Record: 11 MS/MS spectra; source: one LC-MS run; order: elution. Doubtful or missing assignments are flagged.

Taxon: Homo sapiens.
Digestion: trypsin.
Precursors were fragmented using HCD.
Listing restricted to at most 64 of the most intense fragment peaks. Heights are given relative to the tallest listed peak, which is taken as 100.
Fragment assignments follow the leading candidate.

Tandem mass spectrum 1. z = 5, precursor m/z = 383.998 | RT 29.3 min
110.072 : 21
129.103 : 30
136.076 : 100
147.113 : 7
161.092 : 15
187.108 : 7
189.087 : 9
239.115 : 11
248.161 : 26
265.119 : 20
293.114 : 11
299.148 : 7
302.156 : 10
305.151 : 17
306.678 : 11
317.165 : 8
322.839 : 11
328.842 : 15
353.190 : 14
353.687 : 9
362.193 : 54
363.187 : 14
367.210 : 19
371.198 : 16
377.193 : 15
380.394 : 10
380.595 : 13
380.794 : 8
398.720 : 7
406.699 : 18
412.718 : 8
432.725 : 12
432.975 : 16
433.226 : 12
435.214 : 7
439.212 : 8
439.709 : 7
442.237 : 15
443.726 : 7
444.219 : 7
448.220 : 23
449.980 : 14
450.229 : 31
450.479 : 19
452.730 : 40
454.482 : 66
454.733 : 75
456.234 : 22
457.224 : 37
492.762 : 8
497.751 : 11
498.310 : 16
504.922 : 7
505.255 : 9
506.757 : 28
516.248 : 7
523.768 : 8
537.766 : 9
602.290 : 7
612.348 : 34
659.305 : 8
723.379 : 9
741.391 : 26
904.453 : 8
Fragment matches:
- 147.113: y1 +K
- 248.161: y2 +T
- 612.348: y5 +NLH
- 306.678: y5^2
- 741.391: y6 +E
- 371.198: y6^2
- 904.453: y7 +Y
- 452.730: y7^2
- 302.156: y7^3
- 504.922: y12^3
- 189.087: b2 +TS
- 457.224: b8^2
- 305.151: b8^3
- 506.757: b9^2 +V
- 129.103: y1-H2O
- 367.210: y3-H2O
- 723.379: y6-H2O
- 362.193: y6-H2O^2
- 443.726: y7-H2O^2
- 444.219: y7-NH3^2
- 448.220: b8-H2O^2
- 497.751: b9-H2O^2
- 161.092: a2
- 380.394: parent-H2O^5
- 380.595: parent-NH3^5
- 239.115: int(HT)
- 265.119: int(YE-CO)
- 293.114: int(YE)
- 110.072: H immonium
- 136.076: Y immonium
- 380.794: parent-NH3^5 13C
- 505.255: y12^3 13C
Candidate sequences:
#1 TSSKHKEDVYENLHTK, 99%
Mods: none; Residues whose order the peaks leave open: T1-S2, S3-K4, H5-D8, N12-H14

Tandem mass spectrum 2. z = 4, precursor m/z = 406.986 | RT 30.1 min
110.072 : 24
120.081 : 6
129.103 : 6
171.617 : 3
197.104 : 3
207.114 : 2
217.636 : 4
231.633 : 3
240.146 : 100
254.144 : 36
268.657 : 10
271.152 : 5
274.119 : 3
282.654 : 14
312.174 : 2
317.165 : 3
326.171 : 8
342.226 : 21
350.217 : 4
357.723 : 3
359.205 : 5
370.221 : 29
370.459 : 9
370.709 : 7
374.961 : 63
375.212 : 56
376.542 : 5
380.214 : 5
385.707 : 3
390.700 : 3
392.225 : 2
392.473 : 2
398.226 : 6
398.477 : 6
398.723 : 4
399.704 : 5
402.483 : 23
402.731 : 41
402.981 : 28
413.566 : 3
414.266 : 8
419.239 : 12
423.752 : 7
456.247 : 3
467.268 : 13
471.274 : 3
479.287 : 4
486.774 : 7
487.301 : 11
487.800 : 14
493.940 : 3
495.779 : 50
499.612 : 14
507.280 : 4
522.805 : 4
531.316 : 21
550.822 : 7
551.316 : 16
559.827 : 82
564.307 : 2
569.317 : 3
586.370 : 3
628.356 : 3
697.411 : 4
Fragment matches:
- 487.301: y4
- 357.723: y6^2 +AR
- 414.266: y7^2 +L
- 487.800: y8^2 +F
- 531.316: y9^2 +S
- 559.827: y10^2 +G
- 628.356: y11^2 +H
- 419.239: y11^3
- 471.274: y13^3 +GV
- 271.152: b3 +GRG
- 370.221: b4 +V
- 507.280: b5 +H
- 254.144: b5^2
- 564.307: b6 +G
- 282.654: b6^2
- 326.171: b7^2 +S
- 399.704: b8^2 +F
- 456.247: b9^2 +L
- 380.214: b11^3 +AR
- 129.103: y1-H2O
- 697.411: y6-NH3
- 479.287: y8-NH3^2
- 522.805: y9-NH3^2
- 550.822: y10-H2O^2
- 551.316: y10-NH3^2
- 197.104: b2-NH3
- 317.165: b7-H2O^2
- 390.700: b8-H2O^2
- 342.226: a4
- 402.483: parent-H2O^4
- 402.731: parent-NH3^4
- 110.072: H immonium
- 120.081: F immonium
- 402.981: parent-NH3^4 13C
Candidate sequences:
#1 GRGVHGSFLARPSRK, 99%
Mods: none; Residues whose order the peaks leave open: G1-R2, A10-R11, P12-K15

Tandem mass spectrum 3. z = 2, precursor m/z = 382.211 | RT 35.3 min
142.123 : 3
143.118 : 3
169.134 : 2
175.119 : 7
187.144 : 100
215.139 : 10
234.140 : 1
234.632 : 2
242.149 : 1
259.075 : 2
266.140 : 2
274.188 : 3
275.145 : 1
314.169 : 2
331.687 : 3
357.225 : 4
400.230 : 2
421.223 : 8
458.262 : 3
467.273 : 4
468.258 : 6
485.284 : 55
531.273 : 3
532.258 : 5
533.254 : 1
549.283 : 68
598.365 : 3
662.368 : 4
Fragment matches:
- 175.119: y1 +R
- 274.188: y2 +V
- 421.223: y3 +M[Oxidation]
- 549.283: y4 +Q
- 275.145: y4^2
- 662.368: y5 +I
- 331.687: y5^2
- 215.139: b2 +TI
- 357.225: y3-CH4SO
- 485.284: y4-CH4SO
- 531.273: y4-H2O
- 532.258: y4-NH3
- 598.365: y5-CH4SO
- 187.144: a2
- 242.149: int(IQ)
Candidate sequences:
#1 TIQM[Oxidation]VR, 99%
Mods: oxidation on M4; Residues whose order the peaks leave open: none

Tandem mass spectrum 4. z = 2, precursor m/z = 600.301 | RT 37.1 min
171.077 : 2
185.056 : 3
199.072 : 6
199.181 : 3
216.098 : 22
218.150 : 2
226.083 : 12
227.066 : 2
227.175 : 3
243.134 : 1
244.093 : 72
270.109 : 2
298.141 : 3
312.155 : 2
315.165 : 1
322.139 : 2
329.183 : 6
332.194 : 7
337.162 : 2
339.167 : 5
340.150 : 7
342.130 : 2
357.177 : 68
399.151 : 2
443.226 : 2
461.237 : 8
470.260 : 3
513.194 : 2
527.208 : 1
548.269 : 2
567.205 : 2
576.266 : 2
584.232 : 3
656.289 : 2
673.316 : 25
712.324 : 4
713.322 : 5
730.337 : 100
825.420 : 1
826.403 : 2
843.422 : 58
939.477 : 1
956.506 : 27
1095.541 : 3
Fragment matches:
- 218.150: y2 +AK
- 332.194: y3 +N
- 461.237: y4 +E
- 576.266: y5 +D
- 673.316: y6 +P
- 337.162: y6^2
- 730.337: y7 +G
- 843.422: y8 +L
- 956.506: y9 +L
- 244.093: b2 +N[Deamidated]Q
- 357.177: b3 +L
- 470.260: b4 +L
- 315.165: y3-NH3
- 443.226: y4-H2O
- 656.289: y6-NH3
- 712.324: y7-H2O
- 825.420: y8-H2O
- 826.403: y8-NH3
- 939.477: y9-NH3
- 226.083: b2-H2O
- 227.066: b2-NH3
- 339.167: b3-H2O
- 340.150: b3-NH3
- 216.098: a2
- 329.183: a3
- 199.181: int(LL-CO)
- 227.175: int(LL)
- 270.109: int(GPD)
- 342.130: int(PDE)
- 399.151: int(GPDE)
- 527.208: int(PDENA)
Candidate sequences:
#1 N[Deamidated]QLLGPDENAK, 80%
#2 NQ[Deamidated]LLGPDENAK, 20%
The doubt is over which residue is modified.

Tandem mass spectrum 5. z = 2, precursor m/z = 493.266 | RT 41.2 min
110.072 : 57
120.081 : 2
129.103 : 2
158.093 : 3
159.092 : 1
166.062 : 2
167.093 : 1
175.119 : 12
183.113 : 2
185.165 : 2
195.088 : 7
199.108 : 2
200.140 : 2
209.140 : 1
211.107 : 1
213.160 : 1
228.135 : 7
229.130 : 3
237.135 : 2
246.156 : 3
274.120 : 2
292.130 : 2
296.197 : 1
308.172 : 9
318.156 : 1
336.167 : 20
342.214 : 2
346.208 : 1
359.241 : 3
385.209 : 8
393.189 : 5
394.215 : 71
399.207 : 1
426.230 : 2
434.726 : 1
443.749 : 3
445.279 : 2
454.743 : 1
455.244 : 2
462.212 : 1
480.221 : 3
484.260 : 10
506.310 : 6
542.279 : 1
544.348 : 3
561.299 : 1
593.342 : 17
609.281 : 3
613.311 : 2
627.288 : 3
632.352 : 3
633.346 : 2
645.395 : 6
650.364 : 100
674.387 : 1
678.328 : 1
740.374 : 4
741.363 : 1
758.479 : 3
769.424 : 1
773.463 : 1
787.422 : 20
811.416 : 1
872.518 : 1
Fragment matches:
- 175.119: y1 +R
- 246.156: y2 +A
- 359.241: y3 +L
- 506.310: y4 +F
- 593.342: y5 +S
- 650.364: y6 +G
- 787.422: y7 +H
- 394.215: y7^2
- 443.749: y8^2 +V
- 199.108: b2 +[Acetyl]-GV
- 336.167: b3 +H
- 393.189: b4 +G
- 480.221: b5 +S
- 627.288: b6 +F
- 740.374: b7 +L
- 811.416: b8 +A
- 158.093: y1-NH3
- 229.130: y2-NH3
- 342.214: y3-NH3
- 632.352: y6-H2O
- 385.209: y7-H2O^2
- 318.156: b3-H2O
- 462.212: b5-H2O
- 609.281: b6-H2O
- 308.172: a3
- 484.260: parent-H2O^2
- 167.093: int(HG-CO)
- 195.088: int(HG)
- 209.140: int(VH-CO)
- 237.135: int(VH)
- 274.120: int(GSF-H2O)
- 292.130: int(GSF)
- 110.072: H immonium
- 120.081: F immonium
Candidate sequences:
#1 [Acetyl]-GVHGSFLAR, 99%
Mods: acetylation on the N-terminus; Residues whose order the peaks leave open: none

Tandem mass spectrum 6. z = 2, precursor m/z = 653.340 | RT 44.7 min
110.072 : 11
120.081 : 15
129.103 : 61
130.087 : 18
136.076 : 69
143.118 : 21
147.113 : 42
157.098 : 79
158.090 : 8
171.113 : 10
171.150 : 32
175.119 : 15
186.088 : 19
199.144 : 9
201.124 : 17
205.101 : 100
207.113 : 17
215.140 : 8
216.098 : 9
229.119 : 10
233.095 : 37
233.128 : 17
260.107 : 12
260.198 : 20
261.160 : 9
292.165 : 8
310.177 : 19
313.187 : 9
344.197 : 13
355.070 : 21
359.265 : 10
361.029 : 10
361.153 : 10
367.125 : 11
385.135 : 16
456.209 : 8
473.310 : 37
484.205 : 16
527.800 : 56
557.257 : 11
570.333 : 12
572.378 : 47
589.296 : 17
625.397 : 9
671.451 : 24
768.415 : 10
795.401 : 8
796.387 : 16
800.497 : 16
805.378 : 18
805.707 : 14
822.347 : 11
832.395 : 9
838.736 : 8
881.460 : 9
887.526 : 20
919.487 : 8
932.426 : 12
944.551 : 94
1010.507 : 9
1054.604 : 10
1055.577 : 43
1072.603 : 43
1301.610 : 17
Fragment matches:
- 147.113: y1 +K
- 260.198: y2 +L
- 359.265: y3 +V
- 473.310: y4 +N
- 572.378: y5 +V
- 671.451: y6 +V
- 800.497: y7 +E
- 887.526: y8 +S
- 944.551: y9 +G
- 1072.603: y10 +Q
- 233.095: b2 +TM
- 361.153: b3 +Q
- 832.395: b8
- 129.103: y1-H2O
- 130.087: y1-NH3
- 1054.604: y10-H2O
- 1055.577: y10-NH3
- 527.800: y10-H2O^2
- 205.101: a2
- 171.150: int(VV-CO)
- 186.088: int(QG)
- 199.144: int(VV)
- 201.124: int(EV-CO)
- 229.119: int(EV)
- 260.107: int(MQ)
- 313.187: int(VVN)
Candidate sequences:
#1 TMQGSEVVNVLK via the M+1 peak, 90%
Mods: none; Residues whose order the peaks leave open: T1-M2

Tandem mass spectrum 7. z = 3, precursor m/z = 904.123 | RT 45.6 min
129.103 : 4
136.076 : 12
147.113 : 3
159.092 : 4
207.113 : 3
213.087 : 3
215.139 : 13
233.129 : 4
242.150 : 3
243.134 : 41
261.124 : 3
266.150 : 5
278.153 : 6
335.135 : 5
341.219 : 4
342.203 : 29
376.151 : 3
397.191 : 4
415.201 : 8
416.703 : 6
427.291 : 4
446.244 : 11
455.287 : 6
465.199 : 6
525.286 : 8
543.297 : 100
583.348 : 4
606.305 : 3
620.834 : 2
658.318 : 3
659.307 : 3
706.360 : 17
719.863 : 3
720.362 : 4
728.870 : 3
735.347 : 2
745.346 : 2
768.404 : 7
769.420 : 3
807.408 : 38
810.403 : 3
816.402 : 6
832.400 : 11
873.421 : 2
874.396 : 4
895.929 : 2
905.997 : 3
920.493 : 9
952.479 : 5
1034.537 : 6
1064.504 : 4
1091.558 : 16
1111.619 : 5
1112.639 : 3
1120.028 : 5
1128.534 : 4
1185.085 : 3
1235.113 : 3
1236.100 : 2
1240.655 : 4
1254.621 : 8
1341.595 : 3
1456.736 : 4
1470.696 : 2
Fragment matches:
- 147.113: y1 +K
- 278.153: y2 +M
- 446.244: y4 +PA
- 543.297: y5 +P
- 706.360: y6 +Y
- 807.408: y7 +T
- 920.493: y8 +I
- 1034.537: y9 +N
- 1091.558: y10 +G
- 1254.621: y11 +Y
- 1470.696: y13 +SE
- 1064.504: y19^2
- 1128.534: y20^2 +Q
- 1185.085: y21^2 +L
- 243.134: b2 +LE
- 342.203: b3 +V
- 455.287: b4 +L
- 583.348: b5 +Q
- 1111.619: b10
- 1240.655: b11 +E
- 620.834: b11^2
- 1456.736: b13 +SE
- 728.870: b13^2
- 810.403: b14^2 +Y
- 895.929: b16^2 +GN
- 952.479: b17^2 +I
- 129.103: y1-H2O
- 261.124: y2-NH3
- 1120.028: y20-NH3^2
- 719.863: b13-H2O^2
- 720.362: b13-NH3^2
- 215.139: a2
- 427.291: a4
- 242.150: int(LQ)
- 266.150: int(PPA)
- 335.135: int(YGN)
- 341.219: int(VLQ)
- 397.191: int(PPAM)
- 136.076: Y immonium
Candidate sequences:
#1 LEVLQSQKGQESEYGNITYPPAMK, 99%
Mods: none; Residues whose order the peaks leave open: L1-E2, S6-Q10, S12-E13, P21-A22

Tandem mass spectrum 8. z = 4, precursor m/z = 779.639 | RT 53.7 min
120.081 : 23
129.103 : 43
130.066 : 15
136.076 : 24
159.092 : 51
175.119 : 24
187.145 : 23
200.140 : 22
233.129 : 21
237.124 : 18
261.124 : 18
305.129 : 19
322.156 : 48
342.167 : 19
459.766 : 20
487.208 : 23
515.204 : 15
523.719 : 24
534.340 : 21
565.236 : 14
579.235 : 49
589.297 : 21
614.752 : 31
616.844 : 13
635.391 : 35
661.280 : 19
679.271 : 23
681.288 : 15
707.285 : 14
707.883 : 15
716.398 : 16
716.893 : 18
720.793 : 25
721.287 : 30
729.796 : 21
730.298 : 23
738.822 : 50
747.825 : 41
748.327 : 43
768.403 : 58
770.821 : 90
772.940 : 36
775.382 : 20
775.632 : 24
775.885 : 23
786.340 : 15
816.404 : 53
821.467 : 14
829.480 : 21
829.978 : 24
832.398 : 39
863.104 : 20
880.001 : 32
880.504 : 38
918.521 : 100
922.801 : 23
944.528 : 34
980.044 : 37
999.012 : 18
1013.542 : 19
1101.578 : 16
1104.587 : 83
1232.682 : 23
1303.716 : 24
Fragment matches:
- 175.119: y1 +R
- 534.340: y4 +FLV
- 635.391: y5 +T
- 821.467: y6 +W
- 918.521: y7 +P
- 459.766: y7^2
- 1104.587: y9 +GE
- 1232.682: y10 +K
- 616.844: y10^2
- 1303.716: y11 +A
- 716.398: y12^2 +Q
- 772.940: y13^2 +L
- 829.480: y14^2 +L
- 880.001: y15^2 +T
- 944.528: y16^2 +E
- 980.044: y17^2 +A
- 922.801: y25^3
- 487.208: b3 +WYH
- 681.288: b5 +GH
- 515.204: b9^2
- 579.235: b10^2 +Q
- 614.752: b11^2 +A
- 679.271: b12^2 +E
- 729.796: b13^2 +T
- 786.340: b14^2 +L
- 707.883: y12-NH3^2
- 720.793: b13-H2O^2
- 721.287: b13-NH3^2
- 322.156: a2
- 775.382: parent-NH3^4
- 200.140: int(AK)
- 120.081: F immonium
- 136.076: Y immonium
- 159.092: W immonium
- 716.893: y12^2 13C
- 730.298: b13^2 13C
- 775.632: parent-NH3^4 13C
- 775.885: parent-NH3^4 13C2
- 829.978: y14^2 13C
- 880.504: y15^2 13C
Candidate sequences:
#1 WYHGHM[Oxidation]SGGQAETLLQAKGEPWTFLVR, 99%
Mods: oxidation on M6; Residues whose order the peaks leave open: W1-Y2, G4-H5, M6-G9, G19-E20, F24-V26

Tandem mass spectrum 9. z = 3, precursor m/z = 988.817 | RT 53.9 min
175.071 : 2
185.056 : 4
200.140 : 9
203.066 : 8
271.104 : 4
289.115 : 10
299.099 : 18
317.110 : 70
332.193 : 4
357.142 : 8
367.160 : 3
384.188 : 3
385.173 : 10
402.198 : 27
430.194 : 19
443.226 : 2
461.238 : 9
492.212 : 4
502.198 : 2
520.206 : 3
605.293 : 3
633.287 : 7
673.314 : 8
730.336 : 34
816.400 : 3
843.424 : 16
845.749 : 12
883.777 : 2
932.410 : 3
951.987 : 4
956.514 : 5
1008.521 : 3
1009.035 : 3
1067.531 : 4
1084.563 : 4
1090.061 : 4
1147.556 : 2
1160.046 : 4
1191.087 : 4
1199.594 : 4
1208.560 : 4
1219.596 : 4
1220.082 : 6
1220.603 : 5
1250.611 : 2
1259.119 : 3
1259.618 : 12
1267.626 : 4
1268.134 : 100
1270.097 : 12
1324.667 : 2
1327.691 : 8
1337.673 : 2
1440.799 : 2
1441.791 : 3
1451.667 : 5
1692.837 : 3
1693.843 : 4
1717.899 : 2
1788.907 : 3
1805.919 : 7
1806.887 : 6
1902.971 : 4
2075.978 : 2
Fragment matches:
- 332.193: y3 +NAK
- 461.238: y4 +E
- 673.314: y6 +PD
- 730.336: y7 +G
- 843.424: y8 +L
- 956.514: y9 +L
- 1084.563: y10 +Q
- 1199.594: y11 +N[Deamidated]
- 1327.691: y12 +K
- 1717.899: y15 +NYI
- 1788.907: y16 +A
- 1902.971: y17 +N
- 951.987: y17^2
- 1008.521: y18^2 +I
- 1090.061: y19^2 +Y
- 1147.556: y20^2 +D
- 1191.087: y21^2 +S
- 1219.596: y22^2 +G
- 1268.134: y23^2 +P
- 1324.667: y24^2 +I
- 203.066: b2 +DS
- 317.110: b3 +N
- 430.194: b4 +I
- 200.140: y2-H2O
- 443.226: y4-H2O
- 1067.531: y10-NH3
- 1259.119: y23-H2O^2
- 1259.618: y23-NH3^2
- 185.056: b2-H2O
- 299.099: b3-H2O
- 932.410: b17-NH3^2
- 175.071: a2
- 289.115: a3
- 402.198: a4
- 357.142: int(PGSD)
- 520.206: int(PGSDY)
- 633.287: int(PGSDYI)
Candidate sequences:
#1 DSNIPGSDYINANYIKN[Deamidated]QLLGPDENAK, 95%
Mods: deamidation on N17; Residues whose order the peaks leave open: D1-S2, N13-I15, P22-D23, N25-K27

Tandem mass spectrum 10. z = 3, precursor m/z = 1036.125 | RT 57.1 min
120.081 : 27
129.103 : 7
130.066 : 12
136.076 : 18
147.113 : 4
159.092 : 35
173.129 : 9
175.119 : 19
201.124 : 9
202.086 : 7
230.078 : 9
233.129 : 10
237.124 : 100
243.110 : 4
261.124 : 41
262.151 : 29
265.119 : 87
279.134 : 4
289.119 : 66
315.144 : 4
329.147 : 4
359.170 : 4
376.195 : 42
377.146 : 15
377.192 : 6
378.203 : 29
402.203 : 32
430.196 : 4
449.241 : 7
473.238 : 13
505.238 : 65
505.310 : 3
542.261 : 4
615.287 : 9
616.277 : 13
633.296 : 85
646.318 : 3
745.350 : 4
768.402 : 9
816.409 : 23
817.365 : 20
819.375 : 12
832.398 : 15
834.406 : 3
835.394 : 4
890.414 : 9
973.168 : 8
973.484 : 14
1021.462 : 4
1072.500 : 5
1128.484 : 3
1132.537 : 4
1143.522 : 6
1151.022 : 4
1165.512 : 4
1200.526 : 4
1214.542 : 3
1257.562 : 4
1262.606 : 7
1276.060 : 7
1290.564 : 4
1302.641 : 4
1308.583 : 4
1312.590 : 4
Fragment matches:
- 175.119: y1 +R
- 262.151: y2 +S
- 376.195: y3 +N
- 505.238: y4 +E
- 633.296: y5 +Q
- 819.375: y6 +W
- 890.414: y7 +A
- 1021.462: y8 +M
- 265.119: b2 +TY
- 378.203: b3 +I
- 449.241: b4 +A
- 359.170: y3-NH3
- 615.287: y5-H2O
- 646.318: b6-H2O
- 237.124: a2
- 173.129: int(TV-CO)
- 201.124: int(TV)
- 315.144: int(WQ)
- 120.081: F immonium
- 136.076: Y immonium
- 159.092: W immonium
Candidate sequences:
#1 TYIASQGC[Carbamidomethyl]LEATVN[Deamidated]DFWQMAWQENSR, 35%
#2 TYIASQGC[Carbamidomethyl]LEATVNDFWQ[Deamidated]MAWQENSR, 35%
#3 TYIASQGC[Carbamidomethyl]LEATVNDFWQMAWQENSR via the M+1 peak, 20%

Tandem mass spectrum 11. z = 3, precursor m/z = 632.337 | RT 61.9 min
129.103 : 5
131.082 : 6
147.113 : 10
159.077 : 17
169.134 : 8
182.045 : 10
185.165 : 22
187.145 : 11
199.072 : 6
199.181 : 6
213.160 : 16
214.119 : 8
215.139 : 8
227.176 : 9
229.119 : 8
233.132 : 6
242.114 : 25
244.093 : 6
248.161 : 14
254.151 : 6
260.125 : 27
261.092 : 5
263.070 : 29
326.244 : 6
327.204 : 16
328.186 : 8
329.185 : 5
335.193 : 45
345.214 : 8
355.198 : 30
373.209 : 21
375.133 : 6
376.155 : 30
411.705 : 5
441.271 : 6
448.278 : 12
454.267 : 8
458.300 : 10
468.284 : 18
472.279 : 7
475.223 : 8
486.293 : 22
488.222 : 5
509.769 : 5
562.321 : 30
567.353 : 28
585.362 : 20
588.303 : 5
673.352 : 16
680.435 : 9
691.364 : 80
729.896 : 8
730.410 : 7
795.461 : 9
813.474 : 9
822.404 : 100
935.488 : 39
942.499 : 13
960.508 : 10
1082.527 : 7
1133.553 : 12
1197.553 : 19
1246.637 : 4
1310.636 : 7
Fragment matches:
- 147.113: y1 +K
- 248.161: y2 +T
- 335.193: y3 +S
- 448.278: y4 +I
- 562.321: y5 +N
- 691.364: y6 +E
- 822.404: y7 +M
- 411.705: y7^2
- 935.488: y8 +L
- 1082.527: y9 +M[Oxidation]
- 1197.553: y10 +D
- 1310.636: y11 +I
- 159.077: b2 +TG
- 260.125: b3 +T
- 373.209: b4 +I
- 486.293: b5 +I
- 585.362: b6 +V
- 813.474: b8 +ID
- 960.508: b9 +M[Oxidation]
- 129.103: y1-H2O
- 673.352: y6-H2O
- 1133.553: y10-CH4SO
- 1246.637: y11-CH4SO
- 242.114: b3-H2O
- 355.198: b4-H2O
- 468.284: b5-H2O
- 567.353: b6-H2O
- 680.435: b7-H2O
- 795.461: b8-H2O
- 942.499: b9-H2O
- 131.082: a2
- 345.214: a4
- 458.300: a5
- 185.165: int(IV-CO)
- 187.145: int(TI-CO)
- 199.181: int(II-CO)
- 213.160: int(IV)
- 215.139: int(TI)
- 227.176: int(II)
- 229.119: int(ID)
- 244.093: int(EN)
- 261.092: int(ME)
- 263.070: int(DM[Oxidation])
- 326.244: int(IIV)
- 328.186: int(VID)
- 375.133: int(MEN)
- 376.155: int(IDM[Oxidation])
- 441.271: int(IVID)
- 475.223: int(VIDM[Oxidation])
- 488.222: int(LMEN)
Candidate sequences:
#1 TGTIIVIDM[Oxidation]LMENISTK, 99%
Mods: oxidation on M9; Residues whose order the peaks leave open: T1-G2